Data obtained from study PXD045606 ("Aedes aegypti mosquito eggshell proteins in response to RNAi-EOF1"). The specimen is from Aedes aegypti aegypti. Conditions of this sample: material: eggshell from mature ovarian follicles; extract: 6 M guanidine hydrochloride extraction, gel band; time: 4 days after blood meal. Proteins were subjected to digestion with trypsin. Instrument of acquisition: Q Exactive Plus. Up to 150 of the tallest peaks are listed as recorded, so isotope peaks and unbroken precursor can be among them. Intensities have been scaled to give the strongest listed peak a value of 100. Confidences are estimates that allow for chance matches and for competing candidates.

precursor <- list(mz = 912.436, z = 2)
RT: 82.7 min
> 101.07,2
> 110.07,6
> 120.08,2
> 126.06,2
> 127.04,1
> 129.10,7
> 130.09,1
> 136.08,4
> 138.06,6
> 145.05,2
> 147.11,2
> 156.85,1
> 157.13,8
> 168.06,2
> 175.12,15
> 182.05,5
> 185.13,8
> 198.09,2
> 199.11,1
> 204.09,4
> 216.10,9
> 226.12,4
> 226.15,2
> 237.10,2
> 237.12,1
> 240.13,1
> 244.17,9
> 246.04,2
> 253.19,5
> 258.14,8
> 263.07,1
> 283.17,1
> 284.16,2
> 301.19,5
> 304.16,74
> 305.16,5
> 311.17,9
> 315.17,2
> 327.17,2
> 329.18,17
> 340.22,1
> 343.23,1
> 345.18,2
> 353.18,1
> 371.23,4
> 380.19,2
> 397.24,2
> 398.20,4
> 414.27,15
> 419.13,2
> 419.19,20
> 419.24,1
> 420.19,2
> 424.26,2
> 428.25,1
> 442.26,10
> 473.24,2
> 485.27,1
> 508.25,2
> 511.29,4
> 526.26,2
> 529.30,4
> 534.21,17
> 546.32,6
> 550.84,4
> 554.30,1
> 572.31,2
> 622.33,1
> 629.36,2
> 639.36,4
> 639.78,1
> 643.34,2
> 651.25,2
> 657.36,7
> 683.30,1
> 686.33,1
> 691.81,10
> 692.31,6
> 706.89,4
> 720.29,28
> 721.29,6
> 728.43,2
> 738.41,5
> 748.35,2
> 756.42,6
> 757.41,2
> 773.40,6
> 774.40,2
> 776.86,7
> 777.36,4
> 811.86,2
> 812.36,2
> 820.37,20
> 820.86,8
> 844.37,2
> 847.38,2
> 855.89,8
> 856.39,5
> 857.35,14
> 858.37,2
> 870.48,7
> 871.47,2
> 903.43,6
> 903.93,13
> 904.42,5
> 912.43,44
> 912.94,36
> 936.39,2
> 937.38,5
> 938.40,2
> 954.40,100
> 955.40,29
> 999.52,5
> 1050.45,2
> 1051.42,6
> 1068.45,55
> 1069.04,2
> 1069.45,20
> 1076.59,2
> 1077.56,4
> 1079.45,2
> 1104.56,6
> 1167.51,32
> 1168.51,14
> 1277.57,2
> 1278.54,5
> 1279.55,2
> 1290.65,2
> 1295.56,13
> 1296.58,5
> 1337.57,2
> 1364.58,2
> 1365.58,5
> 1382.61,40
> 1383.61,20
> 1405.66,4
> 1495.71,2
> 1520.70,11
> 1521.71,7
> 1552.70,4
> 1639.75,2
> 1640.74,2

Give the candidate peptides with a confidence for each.
1. LASGLSQVNPHWDDER [0.99]

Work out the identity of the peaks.
imm Q at 101.07, imm H at 110.07, a2 at 157.13, y1 at 175.12, b2 at 185.13, int(SQ-H2O) at 198.09, int(SQ) at 216.10, int(SGL-H2O) at 240.13, a3 at 244.17, int(SGL) at 258.14, a4 at 301.19, y2 at 304.16, y2 13C at 305.16, b4-H2O at 311.17, int(SQV) at 315.17, b4 at 329.18, int(SGLS) at 345.18, a5 at 414.27, y3 at 419.19, y3 13C at 420.19, b5-H2O at 424.26, int(LSQV) at 428.25, b5 at 442.26, b6-H2O at 511.29, b6 at 529.30, y4 at 534.21, a7 at 629.36, b7-H2O at 639.36, y10-NH3^2+ at 639.78, int(PHWDD) at 651.25, b7 at 657.36, y11-NH3^2+ at 683.30, y11^2+ at 691.81, y11^2+ 13C at 692.31, y5 at 720.29, y5 13C at 721.29, a8 at 728.43, b8-H2O at 738.41, y12^2+ at 748.35, b8 at 756.42, y13^2+ at 776.86, y13^2+ 13C at 777.36, y14-NH3^2+ at 811.86, y14-NH3^2+ 13C at 812.36, y14^2+ at 820.37, y14^2+ 13C at 820.86, y15-NH3^2+ at 847.38, y15^2+ at 855.89, y15^2+ 13C at 856.39, y6 at 857.35, b9 at 870.48, b9 13C at 871.47, parent-H2O^2+ at 903.43, parent-NH3^2+ at 903.93, parent-NH3^2+ 13C at 904.42, parent^2+ at 912.43, parent^2+ 13C at 912.94, y7-H2O at 936.39, y7-NH3 at 937.38, y7 at 954.40, y7 13C at 955.40, y8-H2O at 1050.45, y8-NH3 at 1051.42, y8 at 1068.45, y8 13C at 1069.45, b11 at 1104.56, y9 at 1167.51, y9 13C at 1168.51, y10-H2O at 1277.57, y10-NH3 at 1278.54, y10-NH3 13C at 1279.55, b12 at 1290.65, y10 at 1295.56, y10 13C at 1296.58, y11-H2O at 1364.58, y11-NH3 at 1365.58, y11 at 1382.61, y11 13C at 1383.61, y12 at 1495.71, b14 at 1520.70, b14 13C at 1521.71, y13 at 1552.70, y14 at 1639.75

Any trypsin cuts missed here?
None present.

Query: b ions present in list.
b2, b4, b5, b6, b7, b8, b9, b11, b12 and b14.

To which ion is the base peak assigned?
mz=954.40; ion=y7; description=the last 7 residues (PHWDDER), charge 1+